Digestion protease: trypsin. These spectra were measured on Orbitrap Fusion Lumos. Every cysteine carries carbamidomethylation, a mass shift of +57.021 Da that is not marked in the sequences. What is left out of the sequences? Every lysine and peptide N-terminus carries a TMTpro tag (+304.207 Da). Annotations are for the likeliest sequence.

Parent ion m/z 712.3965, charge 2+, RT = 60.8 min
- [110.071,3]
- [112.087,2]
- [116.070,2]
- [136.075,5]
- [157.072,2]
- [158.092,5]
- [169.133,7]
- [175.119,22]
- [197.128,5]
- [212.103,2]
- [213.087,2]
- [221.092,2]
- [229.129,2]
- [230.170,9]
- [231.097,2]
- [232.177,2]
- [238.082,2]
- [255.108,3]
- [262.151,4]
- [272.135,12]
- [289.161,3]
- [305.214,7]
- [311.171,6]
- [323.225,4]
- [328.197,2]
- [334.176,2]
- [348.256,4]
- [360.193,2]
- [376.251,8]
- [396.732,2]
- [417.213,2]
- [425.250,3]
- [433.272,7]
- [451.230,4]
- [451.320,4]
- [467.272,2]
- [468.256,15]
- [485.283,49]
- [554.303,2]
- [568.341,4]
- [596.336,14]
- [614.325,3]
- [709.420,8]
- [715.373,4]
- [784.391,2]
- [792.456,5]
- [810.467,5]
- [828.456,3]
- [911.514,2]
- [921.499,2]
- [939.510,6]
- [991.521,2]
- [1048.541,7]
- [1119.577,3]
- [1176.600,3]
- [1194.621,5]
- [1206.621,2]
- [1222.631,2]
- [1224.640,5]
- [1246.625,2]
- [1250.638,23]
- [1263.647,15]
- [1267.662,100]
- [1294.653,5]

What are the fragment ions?
y1 = 175.119, y2 = 289.161, y4 = 485.283, y5 = 614.325, y6 = 715.373, y7 = 828.456, y8 = 991.521, y9 = 1048.541, b1 = 376.251, b2 = 433.272, b3 = 596.336, b4 = 709.420, b5 = 810.467, b6 = 939.510, y1-NH3 = 158.092, y2-NH3 = 272.135, y4-H2O = 467.272, y4-NH3 = 468.256, b5-H2O = 792.456, b6-H2O = 921.499, a1 = 348.256, a3 = 568.341, a6 = 911.514, internal PV-CO = 169.133, internal PV = 197.128, internal TE-H2O = 213.087, internal GY = 221.092, internal TE = 231.097, internal PVN = 311.171, internal GYL = 334.176, R-NH3 immonium = 112.087, Y immonium = 136.075, whole tag = 305.214

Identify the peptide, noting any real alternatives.
1. AGYLTEPVNR - 0.99

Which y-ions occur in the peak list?
y1, y2, y4, y5, y6, y7, y8 and y9.

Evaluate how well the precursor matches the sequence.
The computed m/z is 712.3969; the error is therefore -0.5 ppm.

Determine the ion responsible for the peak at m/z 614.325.
At m/z 614.325: y5, corresponding to the last 5 residues (EPVNR), charge 1+.